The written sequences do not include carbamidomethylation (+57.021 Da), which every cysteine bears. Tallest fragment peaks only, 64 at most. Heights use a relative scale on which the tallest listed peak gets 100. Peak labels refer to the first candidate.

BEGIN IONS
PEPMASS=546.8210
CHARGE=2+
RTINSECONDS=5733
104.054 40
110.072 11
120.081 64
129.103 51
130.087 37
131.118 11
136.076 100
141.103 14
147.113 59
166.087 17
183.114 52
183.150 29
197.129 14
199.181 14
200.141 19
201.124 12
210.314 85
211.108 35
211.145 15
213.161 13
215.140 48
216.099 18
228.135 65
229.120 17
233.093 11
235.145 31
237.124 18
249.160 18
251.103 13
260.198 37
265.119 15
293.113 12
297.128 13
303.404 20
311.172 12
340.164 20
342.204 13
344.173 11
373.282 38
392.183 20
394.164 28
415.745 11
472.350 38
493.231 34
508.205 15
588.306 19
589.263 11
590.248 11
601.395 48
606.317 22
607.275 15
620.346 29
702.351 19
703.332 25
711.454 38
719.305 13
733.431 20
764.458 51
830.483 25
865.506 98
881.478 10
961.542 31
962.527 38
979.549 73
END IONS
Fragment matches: y1-H2O (129.10) | y1-NH3 (130.09) | Y immonium (136.08) | y1 (147.11) | a2 (200.14) | int(EV-CO) (201.12) | b2-NH3 (211.11) | int(VL) (213.16) | int(NT) (216.10) | b2 (228.14) | int(EV) (229.12) | int(TY-CO) (237.12) | y2 (260.20) | int(TY) (265.12) | int(YE) (293.11) | b3-H2O (311.17) | int(EVL) (342.20) | y3 (373.28) | int(YEV) (392.18) | int(TYE) (394.16) | y4 (472.35) | int(TYEV) (493.23) | int(NTYE) (508.21) | y5 (601.40) | b6-H2O (702.35) | b6-NH3 (703.33) | y6 (764.46) | y7 (865.51) | y8-H2O (961.54) | y8-NH3 (962.53) | y8 (979.55)
Candidates, best first:
- INTYEVLIK (near certain, 99%)
Modified residues: none
Error: +4.4 ppm
Bond coverage: 8 of 8
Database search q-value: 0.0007
Residues whose order the peaks leave open: none

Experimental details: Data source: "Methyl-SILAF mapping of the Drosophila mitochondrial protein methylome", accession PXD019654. The sample was prepared from Drosophila melanogaster. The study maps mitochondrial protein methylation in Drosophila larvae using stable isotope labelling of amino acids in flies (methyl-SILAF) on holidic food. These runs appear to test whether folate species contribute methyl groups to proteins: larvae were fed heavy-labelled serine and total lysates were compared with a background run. Proteolysis: trypsin. Fragmentation technique: HCD.